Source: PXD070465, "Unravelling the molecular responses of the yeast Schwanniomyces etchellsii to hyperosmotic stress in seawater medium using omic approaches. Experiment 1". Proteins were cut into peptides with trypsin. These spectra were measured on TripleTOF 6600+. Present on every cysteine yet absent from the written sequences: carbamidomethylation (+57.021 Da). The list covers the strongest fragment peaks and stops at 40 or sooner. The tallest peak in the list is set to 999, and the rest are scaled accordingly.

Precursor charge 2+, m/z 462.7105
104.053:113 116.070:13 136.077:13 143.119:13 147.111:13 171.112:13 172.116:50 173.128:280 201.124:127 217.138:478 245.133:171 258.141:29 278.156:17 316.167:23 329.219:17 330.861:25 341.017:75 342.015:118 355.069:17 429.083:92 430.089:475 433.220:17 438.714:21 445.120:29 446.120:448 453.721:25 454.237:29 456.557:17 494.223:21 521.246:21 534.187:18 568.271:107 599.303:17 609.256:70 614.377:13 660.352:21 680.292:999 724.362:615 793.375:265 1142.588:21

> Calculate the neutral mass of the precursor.
Subtract 1.00728 from the m/z and multiply the result by 2: 923.406 Da.

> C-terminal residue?
Lysine [K].

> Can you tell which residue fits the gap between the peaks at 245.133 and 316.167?
Gap of 71.034 observed, consistent with residue mass 71.037 for alanine (A).

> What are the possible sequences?
MIADDTMK (99%)

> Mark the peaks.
[(147.111, "y1"), (278.156, "y2"), (494.223, "y4"), (609.256, "y5"), (680.292, "y6"), (793.375, "y7"), (245.133, "b2"), (316.167, "b3"), (217.138, "a2"), (104.053, "imm M")]

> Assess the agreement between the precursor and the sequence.
From the calculated m/z, 462.7119, an error of -3.0 ppm follows.